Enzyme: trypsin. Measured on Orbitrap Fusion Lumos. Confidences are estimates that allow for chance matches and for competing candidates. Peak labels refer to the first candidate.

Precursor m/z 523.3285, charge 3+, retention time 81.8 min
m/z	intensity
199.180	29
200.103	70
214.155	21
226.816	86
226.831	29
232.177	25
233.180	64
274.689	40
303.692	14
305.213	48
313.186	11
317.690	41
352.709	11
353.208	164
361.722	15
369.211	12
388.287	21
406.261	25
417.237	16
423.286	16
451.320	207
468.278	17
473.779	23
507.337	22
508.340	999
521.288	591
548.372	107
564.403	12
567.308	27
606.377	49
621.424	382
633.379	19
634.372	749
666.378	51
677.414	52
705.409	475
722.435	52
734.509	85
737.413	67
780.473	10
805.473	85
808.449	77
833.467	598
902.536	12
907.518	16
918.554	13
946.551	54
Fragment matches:
451.320: y1 +K[TMTpro]
548.372: y2 +P
274.689: y2++
567.308: b2 +[TMTpro]-DF
666.378: b3 +V
737.413: b4 +A
808.449: b5 +A
907.518: b6 +V
305.213: tag ion
Match: [TMTpro]-DFVAAVLPK[TMTpro] [high]
Formula: C62[13C]14H124N12[15N]4O18; Bond coverage: 7 of 8; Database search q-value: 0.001; Order taken from the database: D1-F2
Probably co-isolated: [TMTpro]-TDIAQLLGK[TMTpro] (3+), giving y2 508.340, b2 521.288, y3 621.424, b3 634.372, b4 705.409, y4 734.509, b5 833.467, b6 946.551